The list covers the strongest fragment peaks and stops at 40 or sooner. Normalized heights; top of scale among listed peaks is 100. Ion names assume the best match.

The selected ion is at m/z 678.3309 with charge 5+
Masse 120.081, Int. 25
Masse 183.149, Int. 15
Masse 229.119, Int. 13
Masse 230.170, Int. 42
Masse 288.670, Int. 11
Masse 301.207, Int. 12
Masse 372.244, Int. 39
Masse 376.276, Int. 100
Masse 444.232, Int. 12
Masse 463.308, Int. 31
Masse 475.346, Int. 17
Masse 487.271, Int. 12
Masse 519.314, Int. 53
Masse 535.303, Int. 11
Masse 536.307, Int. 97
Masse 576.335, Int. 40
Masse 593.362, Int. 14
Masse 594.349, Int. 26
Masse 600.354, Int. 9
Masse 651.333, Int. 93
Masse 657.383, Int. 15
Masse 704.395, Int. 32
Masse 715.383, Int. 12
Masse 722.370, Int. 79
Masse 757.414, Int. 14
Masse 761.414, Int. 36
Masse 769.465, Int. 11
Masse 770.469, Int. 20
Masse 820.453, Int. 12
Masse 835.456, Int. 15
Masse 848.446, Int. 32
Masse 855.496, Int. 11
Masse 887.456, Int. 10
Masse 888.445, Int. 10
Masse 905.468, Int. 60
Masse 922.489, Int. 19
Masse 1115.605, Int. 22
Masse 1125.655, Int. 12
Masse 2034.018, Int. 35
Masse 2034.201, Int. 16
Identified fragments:
  376.276 y1 +K(+229.16)
  536.307 y2 +C(+57.02)
  651.333 y3 +D
  722.370 y4 +A
  835.456 y5 +L
  922.489 y6 +S
  301.207 b1 +(+229.16)-A
  372.244 b2 +A
  519.314 b3 +F
  576.335 b4 +G
  704.395 b5 +Q
  761.414 b6 +G
  848.446 b7 +S
  905.468 b8 +G
  1115.605 b10 +PI
  887.456 b8-H2O
  888.445 b8-NH3
  820.453 a7
  229.119 int LD
  120.081 imm(F)
  230.170 whole tag
Suggested sequence: (+229.16)-AAFGQGSGPIM(+15.99)LDEVQC(+57.02)TGTEASLADC(+57.02)K(+229.16)
Match probability: 0.99
PTMs: a TMT 6/10/11-plex tag on the N-terminus, oxidation on M11, carbamidomethylation on C17, carbamidomethylation on C27 and a TMT 6/10/11-plex tag on K28
Elemental formula: C136[13C]8H233N35[15N]2O50S3
Precursor mass error: -0.5 ppm
Bond coverage: 15 of 27
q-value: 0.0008
Protein: Galectin-3-binding protein (LGALS3BP, Q08380)
Order taken from the database: P9-I10, M11-A22

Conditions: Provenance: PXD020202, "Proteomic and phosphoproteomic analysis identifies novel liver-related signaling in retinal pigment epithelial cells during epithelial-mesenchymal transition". Sample: Homo sapiens. Conditions of this sample: strain: hiPSC-derived retinal pigment epithelium (from IMR-90 fibroblast iPSCs); material: cells. The enzyme used for digestion was trypsin. Instrument used: Q Exactive. Processing: isotope clusters collapsed and converted to charge 1; other peaks left as measured.